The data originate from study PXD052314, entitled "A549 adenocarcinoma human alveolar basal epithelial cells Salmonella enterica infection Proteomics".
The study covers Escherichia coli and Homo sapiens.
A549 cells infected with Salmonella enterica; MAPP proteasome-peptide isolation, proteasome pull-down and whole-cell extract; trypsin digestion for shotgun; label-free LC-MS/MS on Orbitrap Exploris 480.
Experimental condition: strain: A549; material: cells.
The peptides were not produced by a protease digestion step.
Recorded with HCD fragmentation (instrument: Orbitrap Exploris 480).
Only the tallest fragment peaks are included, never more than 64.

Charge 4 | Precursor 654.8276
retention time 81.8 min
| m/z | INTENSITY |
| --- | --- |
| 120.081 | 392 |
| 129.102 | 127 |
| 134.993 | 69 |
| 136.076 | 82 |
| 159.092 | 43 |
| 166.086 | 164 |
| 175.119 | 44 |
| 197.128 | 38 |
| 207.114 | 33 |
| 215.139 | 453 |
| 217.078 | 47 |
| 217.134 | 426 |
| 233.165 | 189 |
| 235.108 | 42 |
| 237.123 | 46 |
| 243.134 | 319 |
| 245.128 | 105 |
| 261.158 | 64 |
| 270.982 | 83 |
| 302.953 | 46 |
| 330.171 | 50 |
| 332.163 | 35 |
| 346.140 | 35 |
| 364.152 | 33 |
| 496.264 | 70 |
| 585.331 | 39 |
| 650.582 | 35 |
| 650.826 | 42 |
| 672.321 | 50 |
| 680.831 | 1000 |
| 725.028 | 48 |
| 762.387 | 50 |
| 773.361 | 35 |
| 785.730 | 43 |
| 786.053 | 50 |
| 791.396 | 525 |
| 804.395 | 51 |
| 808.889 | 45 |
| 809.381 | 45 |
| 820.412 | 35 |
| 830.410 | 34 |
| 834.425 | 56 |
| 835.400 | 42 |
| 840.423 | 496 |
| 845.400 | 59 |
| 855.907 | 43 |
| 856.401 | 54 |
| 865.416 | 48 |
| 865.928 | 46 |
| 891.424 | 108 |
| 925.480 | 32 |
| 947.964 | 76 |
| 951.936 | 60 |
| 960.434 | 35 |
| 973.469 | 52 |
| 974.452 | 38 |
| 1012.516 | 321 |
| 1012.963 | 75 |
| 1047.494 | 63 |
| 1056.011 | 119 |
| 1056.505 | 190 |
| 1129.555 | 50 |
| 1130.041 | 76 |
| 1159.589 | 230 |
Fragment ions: {"y10²⁺": 680.831, "y19³⁺": 791.396, "y20³⁺": 840.423, "a2": 217.134, "imm(F)": 120.081, "b2": 245.128, "imm(Y)": 136.076, "y4": 496.264, "y15²⁺": 951.936, "y6": 845.400, "y10-NH3²⁺": 672.321, "y18³⁺": 762.387, "y5²⁺": 330.171, "y1": 175.119, "imm(W)": 159.092, "b19³⁺": 785.730, "internal FS": 235.108, "precursor-NH3⁴⁺ 13C": 650.826, "b14-NH3²⁺": 820.412, "y7": 960.434, "precursor-NH3⁴⁺": 650.582, "b3": 332.163, "internal FS-CO": 207.114}
Proposed peptide: PFSLLRGPSWDPFRDWYPHSR (0.99)
PTMs: none
Intensity explained: 50%
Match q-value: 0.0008
Observed mass: 2615.281 Da